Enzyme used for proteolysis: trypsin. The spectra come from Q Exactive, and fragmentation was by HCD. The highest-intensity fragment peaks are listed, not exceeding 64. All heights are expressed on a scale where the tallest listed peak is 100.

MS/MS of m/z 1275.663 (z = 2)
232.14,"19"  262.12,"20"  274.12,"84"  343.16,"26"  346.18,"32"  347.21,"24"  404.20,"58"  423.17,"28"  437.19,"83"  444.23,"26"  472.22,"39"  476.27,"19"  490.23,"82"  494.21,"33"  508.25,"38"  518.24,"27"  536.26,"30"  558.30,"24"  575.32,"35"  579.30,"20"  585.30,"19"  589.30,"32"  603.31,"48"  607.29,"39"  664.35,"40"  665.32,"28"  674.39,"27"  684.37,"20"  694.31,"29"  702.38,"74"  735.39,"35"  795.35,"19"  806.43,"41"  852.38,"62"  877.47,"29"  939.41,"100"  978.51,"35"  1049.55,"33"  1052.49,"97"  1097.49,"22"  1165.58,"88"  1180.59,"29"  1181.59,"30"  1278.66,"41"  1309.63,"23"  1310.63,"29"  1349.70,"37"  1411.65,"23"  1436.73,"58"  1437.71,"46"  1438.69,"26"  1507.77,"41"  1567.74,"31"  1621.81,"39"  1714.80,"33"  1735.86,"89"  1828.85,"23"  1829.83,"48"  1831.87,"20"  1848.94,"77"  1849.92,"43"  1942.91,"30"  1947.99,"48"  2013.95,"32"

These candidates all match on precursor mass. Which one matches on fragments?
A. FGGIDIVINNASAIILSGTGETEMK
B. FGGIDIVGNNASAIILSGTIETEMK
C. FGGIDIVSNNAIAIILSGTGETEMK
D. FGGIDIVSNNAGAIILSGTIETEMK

Result: A, FGGIDIVINNASAIILSGTGETEMK.

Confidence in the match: confident
Labelled peaks:
939.41  y9
1052.49  y10
1735.86  y17
1165.58  y11
490.23  b5
1848.94  y18
702.38  b7
852.38  y8
1436.73  y14
1947.99  y19
603.31  b6
1278.66  y12
1507.77  y15
1621.81  y16
472.22  b5-H2O
508.25  y4
1349.70  y13
575.32  a6
694.31  y6
674.39  a7
343.16  internal GGID
262.12  b3
684.37  b7-H2O
585.30  b6-H2O
795.35  y7